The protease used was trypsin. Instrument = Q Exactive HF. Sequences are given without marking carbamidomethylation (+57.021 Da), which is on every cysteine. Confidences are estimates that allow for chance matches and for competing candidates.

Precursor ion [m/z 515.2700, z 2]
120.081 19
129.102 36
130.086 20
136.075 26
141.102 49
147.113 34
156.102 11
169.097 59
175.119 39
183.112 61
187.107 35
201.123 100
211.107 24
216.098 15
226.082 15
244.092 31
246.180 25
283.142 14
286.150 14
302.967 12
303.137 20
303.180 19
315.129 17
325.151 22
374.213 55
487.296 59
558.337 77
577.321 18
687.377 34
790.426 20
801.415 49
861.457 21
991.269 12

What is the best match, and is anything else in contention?
1. EVNEALAQR, 0.99

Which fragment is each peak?
201.123	a(2)
558.337	y(5)
487.296	y(4)
374.213	y(3)
801.415	y(7)
175.119	y(1)
687.377	y(6)
244.092	internal NE
211.107	b(2)-18
325.151	b(3)-18
303.180	y(2)
315.129	internal NEA
226.082	internal NE-18
216.098	internal NE-28
286.150	y(2)-17

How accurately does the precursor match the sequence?
The mass error is +0.4 ppm, as the calculated m/z is 515.2698.